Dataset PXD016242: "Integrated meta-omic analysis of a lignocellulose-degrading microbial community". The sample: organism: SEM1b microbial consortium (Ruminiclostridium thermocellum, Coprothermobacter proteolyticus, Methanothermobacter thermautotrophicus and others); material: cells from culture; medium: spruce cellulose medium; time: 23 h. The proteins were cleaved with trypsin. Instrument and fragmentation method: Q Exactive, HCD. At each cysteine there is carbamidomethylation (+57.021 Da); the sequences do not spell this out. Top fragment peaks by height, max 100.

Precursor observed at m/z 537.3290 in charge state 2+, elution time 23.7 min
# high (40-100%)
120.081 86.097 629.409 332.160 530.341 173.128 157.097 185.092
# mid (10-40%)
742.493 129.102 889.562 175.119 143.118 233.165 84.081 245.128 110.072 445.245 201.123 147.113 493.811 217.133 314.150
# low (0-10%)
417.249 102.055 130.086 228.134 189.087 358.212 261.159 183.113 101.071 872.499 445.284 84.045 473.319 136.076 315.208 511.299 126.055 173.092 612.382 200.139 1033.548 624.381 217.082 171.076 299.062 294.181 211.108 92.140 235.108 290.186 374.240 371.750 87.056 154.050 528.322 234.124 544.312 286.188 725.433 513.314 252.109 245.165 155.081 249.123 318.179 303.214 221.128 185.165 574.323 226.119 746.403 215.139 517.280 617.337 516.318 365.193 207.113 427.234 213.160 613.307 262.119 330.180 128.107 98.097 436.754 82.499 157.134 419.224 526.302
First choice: SPFIVGGIKR
Match probability: 99%
Modifications: none
Molecular formula: C50H84N14O12
Intensity explained: 71%
Backbone bonds with an ion: 8 of 9
Observed mass: 1072.643 Da
Order not fixed by the main ion series: G7-I8
Interpreted peaks: 120.081 immonium F, 86.097 immonium L/I, 629.409 y_6+, 332.160 b_3+, 530.341 y_5+, 157.097 a_2+, 185.092 b_2+, 742.493 y_7+, 889.562 y_8+, 175.119 y_1+, 233.165 internal FI-CO, 84.081 immonium K-NH3, 245.128 internal PF, 445.245 b_4+, 493.811 y_9++, 217.133 internal PF-CO, 314.150 b_3-H2O+, 417.249 a_4+, 228.134 internal GGI, 358.212 internal PFI, 261.159 internal FI, 445.284 y_8++, 473.319 y_4+, 315.208 y_6++, 612.382 y_6-NH3+, 371.750 y_7++, 528.322 precursor-H2O++, 544.312 b_5+, 286.188 y_2-NH3+, 513.314 y_5-NH3+, 303.214 y_2+, 185.165 internal IV-CO, 516.318 a_5+, 427.234 b_4-H2O+, 213.160 internal IV, 526.302 b_5-H2O+